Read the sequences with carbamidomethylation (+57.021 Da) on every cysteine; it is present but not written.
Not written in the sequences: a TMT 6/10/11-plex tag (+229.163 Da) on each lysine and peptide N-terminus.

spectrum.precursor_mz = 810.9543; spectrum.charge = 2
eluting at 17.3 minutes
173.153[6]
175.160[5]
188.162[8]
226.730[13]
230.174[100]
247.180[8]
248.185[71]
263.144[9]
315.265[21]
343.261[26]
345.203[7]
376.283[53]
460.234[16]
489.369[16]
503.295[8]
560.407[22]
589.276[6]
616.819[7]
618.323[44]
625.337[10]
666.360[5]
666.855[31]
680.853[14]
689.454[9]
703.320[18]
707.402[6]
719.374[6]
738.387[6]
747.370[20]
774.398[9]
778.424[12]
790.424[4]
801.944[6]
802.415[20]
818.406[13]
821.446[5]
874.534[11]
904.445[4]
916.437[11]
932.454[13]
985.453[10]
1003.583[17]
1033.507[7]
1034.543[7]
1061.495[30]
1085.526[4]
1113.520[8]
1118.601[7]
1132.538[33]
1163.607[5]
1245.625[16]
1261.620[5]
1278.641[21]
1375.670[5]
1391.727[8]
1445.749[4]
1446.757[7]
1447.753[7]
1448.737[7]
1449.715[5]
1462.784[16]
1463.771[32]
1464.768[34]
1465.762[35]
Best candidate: ICDEANEAIK
Assignment confidence: very high, 99%
Calculated monoisotopic mass: 1619.8595 Da
Precursor error: +21.3 ppm
Share of listed intensity explained: 50%
Bond coverage: 9 of 9
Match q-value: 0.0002
Order not fixed by the main ion series: none
Peak annotations: 230.17 (whole tag); 315.27 (a1+); 343.26 (b1+); 376.28 (y1+); 489.37 (y2+); 503.30 (b2+); 560.41 (y3+); 618.32 (b3+); 689.45 (y4+); 719.37 (a4+); 747.37 (b4+); 801.94 (p-H2O++); 818.41 (b5+); 874.53 (y6+); 904.45 (a6+); 932.45 (b6+); 1003.58 (y7+); 1033.51 (a7+); 1061.50 (b7+); 1118.60 (y8+); 1132.54 (b8+); 1245.63 (b9+); 1261.62 (y9-NH3+); 1278.64 (y9+)

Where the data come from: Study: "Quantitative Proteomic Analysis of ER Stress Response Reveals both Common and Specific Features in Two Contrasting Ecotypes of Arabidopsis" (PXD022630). Origin (species): Arabidopsis thaliana. Conditions of this sample: material: whole seedlings. The proteins underwent trypsin digestion. Instrument = Q Exactive; fragmentation = HCD.